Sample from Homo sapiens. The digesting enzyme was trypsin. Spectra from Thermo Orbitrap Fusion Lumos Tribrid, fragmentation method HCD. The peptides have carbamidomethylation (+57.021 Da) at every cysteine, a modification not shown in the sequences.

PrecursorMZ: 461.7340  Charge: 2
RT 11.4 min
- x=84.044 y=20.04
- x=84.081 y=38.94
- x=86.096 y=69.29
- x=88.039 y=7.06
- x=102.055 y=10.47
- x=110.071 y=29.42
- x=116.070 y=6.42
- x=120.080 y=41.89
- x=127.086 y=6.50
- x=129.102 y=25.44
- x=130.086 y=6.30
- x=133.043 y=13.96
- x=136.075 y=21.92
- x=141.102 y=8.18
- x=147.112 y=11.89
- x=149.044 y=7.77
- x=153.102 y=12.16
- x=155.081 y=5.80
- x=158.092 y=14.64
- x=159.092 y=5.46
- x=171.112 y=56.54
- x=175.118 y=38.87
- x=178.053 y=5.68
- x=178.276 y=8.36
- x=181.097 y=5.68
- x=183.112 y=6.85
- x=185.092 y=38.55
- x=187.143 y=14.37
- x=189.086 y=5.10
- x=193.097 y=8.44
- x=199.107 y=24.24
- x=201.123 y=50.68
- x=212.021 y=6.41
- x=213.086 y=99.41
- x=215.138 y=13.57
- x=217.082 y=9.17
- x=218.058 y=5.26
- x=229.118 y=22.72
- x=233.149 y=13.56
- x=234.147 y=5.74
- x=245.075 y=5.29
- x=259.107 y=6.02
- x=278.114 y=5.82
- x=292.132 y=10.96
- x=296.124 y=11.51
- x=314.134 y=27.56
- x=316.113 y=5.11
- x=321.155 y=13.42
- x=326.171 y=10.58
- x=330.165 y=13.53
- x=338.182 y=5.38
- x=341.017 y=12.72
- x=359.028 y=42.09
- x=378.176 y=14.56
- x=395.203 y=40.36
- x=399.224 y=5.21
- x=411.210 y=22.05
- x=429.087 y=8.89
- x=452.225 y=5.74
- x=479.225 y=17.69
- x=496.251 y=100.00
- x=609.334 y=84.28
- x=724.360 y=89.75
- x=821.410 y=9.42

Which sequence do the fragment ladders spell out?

Precursor record: m/z 461.7340 | charge 2+ | neutral mass 921.453 Da.

y series, reading in from the C-terminus, initial value water plus a proton (19.018):
y1 175.118: +156.100 = R
y2 338.182: +163.064 = Y
y3 395.203: +57.021 = G
y4 496.251: +101.048 = T
y5 609.334: +113.083 = L/I
y6 724.360: +115.026 = D
y7 821.410: +97.050 = P
Gap between the last y ion and the whole peptide (MH+): 101.05 = T

b ladder from the N-terminus, baseline proton = 1.007:
b2 199.107: +198.100 = possibly P + T (order not shown)
b3 314.134: +115.027 = D

The matched sequence, TPDITGYR, has a theoretical mass of 921.456 Da. Caveat: nothing in these steps tells L from I.

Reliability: 99%
Peak labels: imm. L/I at 86.096, imm. D at 88.039, imm. Y at 136.075, y1-NH3 at 158.092, a2 at 171.112, y1 at 175.118, b2-H2O at 181.097, internal PD-CO at 185.092, internal IT-CO at 187.143, b2 at 199.107, internal DI-CO at 201.123, internal PD at 213.086, internal IT at 215.138, internal DI at 229.118, b3-H2O at 296.124, b3 at 314.134, y2-NH3 at 321.155, internal PDI at 326.171, internal DIT at 330.165, y2 at 338.182, y3-NH3 at 378.176, y3 at 395.203, y7^2 at 411.210, y4-NH3 at 479.225, y4 at 496.251, y5 at 609.334, y6 at 724.360, y7 at 821.410